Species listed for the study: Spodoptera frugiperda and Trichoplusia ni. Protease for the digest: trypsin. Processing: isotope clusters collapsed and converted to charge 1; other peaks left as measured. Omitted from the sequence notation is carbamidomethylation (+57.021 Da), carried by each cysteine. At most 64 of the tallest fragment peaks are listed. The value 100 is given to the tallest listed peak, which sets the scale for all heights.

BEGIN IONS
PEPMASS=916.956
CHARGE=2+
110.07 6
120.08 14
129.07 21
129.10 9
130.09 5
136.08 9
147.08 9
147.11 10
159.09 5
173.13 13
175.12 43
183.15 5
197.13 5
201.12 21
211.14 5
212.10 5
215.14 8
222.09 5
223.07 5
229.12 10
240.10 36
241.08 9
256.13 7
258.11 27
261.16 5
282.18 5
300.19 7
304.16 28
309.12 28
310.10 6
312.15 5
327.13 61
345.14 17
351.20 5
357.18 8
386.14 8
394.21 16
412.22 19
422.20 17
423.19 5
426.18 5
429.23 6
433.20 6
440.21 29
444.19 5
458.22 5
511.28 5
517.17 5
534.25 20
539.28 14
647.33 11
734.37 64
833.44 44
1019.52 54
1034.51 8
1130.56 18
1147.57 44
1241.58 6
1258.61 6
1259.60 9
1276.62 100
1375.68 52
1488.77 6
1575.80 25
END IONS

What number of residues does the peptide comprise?
15 residues.

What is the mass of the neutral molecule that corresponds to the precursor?
Evaluating 2 × (m/z − 1.00728) gives 1831.897 Da.

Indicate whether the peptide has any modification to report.
No, none to report.

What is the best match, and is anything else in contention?
EQSLVEQWVSLTEER [0.99]

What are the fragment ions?
y10 at 1276.62, y6 at 734.37, b3-H2O at 327.13, y8 at 1019.52, y11 at 1375.68, y7 at 833.44, y9 at 1147.57, y1 at 175.12, b2-H2O at 240.10, b4-H2O at 440.21, y2 at 304.16, b2 at 258.11, y13 at 1575.80, internal-SL at 201.12, y4 at 534.25, b3 at 345.14, b5-H2O at 539.28, internal-SL-CO at 173.13, y5 at 647.33, internal-VE at 229.12, y10-NH3 at 1259.60, b2-NH3 at 241.08, internal-VEQ at 357.18, internal-LT at 215.14, internal-SLV at 300.19, y10-H2O at 1258.61, y3 at 433.20, y12 at 1488.77, internal-EQW-H2O at 426.18, internal-SLV-H2O at 282.18, b4 at 458.22, internal-LT-H2O at 197.13, internal-EQW at 444.19, W immonium at 159.09

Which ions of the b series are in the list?
b2, b3 and b4.

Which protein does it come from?
Kinesin-like protein KIF13A isoform X1 (LOC118282029, A0A9R0DWN1, Spodoptera frugiperda), residues 1136 to 1150; number of other genes with the same peptide: 2.

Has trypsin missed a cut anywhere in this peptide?
Zero missed sites.